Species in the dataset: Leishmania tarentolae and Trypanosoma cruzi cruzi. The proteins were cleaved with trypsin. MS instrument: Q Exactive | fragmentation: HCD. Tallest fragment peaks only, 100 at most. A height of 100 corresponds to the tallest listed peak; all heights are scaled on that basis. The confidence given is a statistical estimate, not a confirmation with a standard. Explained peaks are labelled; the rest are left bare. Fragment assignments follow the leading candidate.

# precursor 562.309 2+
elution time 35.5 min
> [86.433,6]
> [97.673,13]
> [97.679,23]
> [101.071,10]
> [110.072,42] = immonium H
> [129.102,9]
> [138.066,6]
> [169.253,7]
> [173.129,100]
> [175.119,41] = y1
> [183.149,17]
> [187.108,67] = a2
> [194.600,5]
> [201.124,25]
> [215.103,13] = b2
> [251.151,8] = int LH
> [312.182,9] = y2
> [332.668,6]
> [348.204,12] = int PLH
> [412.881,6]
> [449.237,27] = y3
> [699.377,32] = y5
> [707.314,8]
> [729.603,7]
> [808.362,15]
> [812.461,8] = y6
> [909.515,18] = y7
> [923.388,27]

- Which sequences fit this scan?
  DVPLHLHHR
Est. probability: 0.99

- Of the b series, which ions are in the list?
  b2.

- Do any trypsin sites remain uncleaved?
  Count: 0.

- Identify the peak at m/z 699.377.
  Peak at m/z 699.377, assigned y5: the last 5 residues (HLHHR), charge 1+.

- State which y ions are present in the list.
  y1, y2, y3, y5, y6 and y7.